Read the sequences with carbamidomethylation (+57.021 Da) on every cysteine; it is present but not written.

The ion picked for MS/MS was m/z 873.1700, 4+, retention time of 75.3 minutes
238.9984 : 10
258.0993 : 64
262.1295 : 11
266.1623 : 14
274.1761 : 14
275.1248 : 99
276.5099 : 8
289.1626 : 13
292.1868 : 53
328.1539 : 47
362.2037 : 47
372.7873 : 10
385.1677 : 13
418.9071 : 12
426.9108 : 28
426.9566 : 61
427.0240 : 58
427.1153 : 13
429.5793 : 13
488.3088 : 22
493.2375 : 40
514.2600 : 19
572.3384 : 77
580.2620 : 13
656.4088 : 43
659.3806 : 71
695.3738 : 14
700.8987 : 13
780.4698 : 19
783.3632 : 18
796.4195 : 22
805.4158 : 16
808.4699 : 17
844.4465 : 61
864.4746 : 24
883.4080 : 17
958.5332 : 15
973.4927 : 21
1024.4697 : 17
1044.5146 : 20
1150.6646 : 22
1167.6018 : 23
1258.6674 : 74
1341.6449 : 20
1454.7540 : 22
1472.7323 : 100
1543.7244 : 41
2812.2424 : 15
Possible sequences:
1. AQQNTDKDAAAHLQTSHKPSAEDAEGQSPLSQK via the M+1 peak (0.30)
2. AQQN[Deamidated]TDKDAAAHLQTSHKPSAEDAEGQSPLSQK (0.10)
3. AQQNTDKDAAAHLQ[Deamidated]TSHKPSAEDAEGQSPLSQK (0.10)
4. something else (0.50)
Observed mass: 3488.651 Da (M+1 peak)
Fragment matches, taking the likeliest candidate: y3+ (362.2037), PSAE internal (385.1677), y10-NH3++ (514.2600), y5+ (572.3384), y6+ (659.3806), y8+ (844.4465), y9+ (973.4927), y10+ (1044.5146), y13-H2O+ (1341.6449), y15+ (1543.7244), b27-H2O+ (2812.2424)

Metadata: The origin of the sample is Homo sapiens. The sample: material: eutopic endometrial stromal cells; clinical group: control (no endometriosis); method: SILAC spike-in standard, Q Exactive LC-MS/MS. Digestion of the proteins employed trypsin. Peptides were fragmented with HCD.